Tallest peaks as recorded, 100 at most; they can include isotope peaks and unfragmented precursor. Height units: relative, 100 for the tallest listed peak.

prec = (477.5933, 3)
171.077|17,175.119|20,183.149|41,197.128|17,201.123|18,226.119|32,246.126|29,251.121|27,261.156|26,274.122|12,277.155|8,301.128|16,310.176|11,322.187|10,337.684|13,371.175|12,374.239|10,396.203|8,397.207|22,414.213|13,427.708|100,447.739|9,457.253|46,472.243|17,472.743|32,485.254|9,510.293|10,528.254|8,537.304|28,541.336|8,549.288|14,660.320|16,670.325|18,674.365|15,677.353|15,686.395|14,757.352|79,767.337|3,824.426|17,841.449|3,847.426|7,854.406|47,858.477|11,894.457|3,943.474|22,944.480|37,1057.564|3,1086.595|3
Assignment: TDKEVALHYLNK
Confidence: 90%
Modifications: none | Formula: C64H103N17O20 | Theoretical neutral mass: 1429.7565 Da | Error: +1.1 ppm | Bond coverage: 6 of 11 | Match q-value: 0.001 | Stretches of unproven order: T1-K3, E4-V5, A6-L7, N11-K12
Peak annotations:
261.156,y2
374.239,y3
537.304,y4
674.365,y5
337.684,y5++
858.477,y7
1086.595,y9
894.457,b8
447.739,b8++
841.449,y7-NH3

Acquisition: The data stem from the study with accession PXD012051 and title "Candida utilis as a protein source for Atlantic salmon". The sample analysed here came from Salmo salar. Sample details: material: blood plasma. The enzyme used for digestion was trypsin. Mass spectrometer used: Q Exactive.